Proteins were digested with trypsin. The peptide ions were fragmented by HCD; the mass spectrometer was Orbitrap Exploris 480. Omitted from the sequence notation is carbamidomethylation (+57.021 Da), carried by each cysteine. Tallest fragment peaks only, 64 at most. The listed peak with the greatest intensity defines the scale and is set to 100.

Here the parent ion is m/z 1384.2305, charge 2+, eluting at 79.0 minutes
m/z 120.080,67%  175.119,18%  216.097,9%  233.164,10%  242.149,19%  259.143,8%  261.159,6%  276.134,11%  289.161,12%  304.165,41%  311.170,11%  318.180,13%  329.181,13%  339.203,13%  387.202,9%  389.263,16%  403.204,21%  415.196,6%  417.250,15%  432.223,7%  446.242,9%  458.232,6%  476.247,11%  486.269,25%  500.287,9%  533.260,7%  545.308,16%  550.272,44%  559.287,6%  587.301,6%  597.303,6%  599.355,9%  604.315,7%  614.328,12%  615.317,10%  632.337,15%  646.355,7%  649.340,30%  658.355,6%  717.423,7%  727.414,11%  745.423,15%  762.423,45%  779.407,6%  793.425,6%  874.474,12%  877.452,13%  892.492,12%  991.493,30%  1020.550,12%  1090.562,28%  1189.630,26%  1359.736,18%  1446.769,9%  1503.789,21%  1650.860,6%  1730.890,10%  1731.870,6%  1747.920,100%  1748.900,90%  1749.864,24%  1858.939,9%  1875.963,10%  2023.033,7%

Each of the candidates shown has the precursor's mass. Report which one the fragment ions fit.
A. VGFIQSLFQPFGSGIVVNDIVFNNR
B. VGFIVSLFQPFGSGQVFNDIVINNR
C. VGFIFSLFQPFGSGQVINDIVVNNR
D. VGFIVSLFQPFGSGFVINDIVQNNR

A
Looking at matched b and y ions, we get 24 for A, 5 for B, 5 for C and 5 for D.

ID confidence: 99%
Fragment annotation: 120.080 = imm F | 175.119 = y1+ | 216.097 = internal QS | 233.164 = internal FI-CO | 242.149 = internal IQ | 261.159 = internal FI | 276.134 = internal FQ | 289.161 = y2+ | 304.165 = b3+ | 311.170 = internal IQS-H2O | 318.180 = internal GFI | 329.181 = internal IQS | 403.204 = y3+ | 417.250 = b4+ | 446.242 = internal GFIQ | 476.247 = internal FIQS | 486.269 = internal LFQP | 545.308 = b5+ | 550.272 = y4+ | 559.287 = internal PFGSGI | 614.328 = b6-H2O+ | 615.317 = b6-NH3+ | 632.337 = b6+ | 649.340 = y5+ | 717.423 = a7+ | 727.414 = b7-H2O+ | 745.423 = b7+ | 762.423 = y6+ | 877.452 = y7+ | 892.492 = b8+ | 991.493 = y8+ | 1020.550 = b9+ | 1090.562 = y9+ | 1189.630 = y10+ | 1359.736 = y12+ | 1446.769 = y13+ | 1503.789 = y14+ | 1650.860 = y15+ | 1730.890 = y16-NH3+ | 1747.920 = y16+ | 1858.939 = y17-NH3+ | 1875.963 = y17+ | 2023.033 = y18+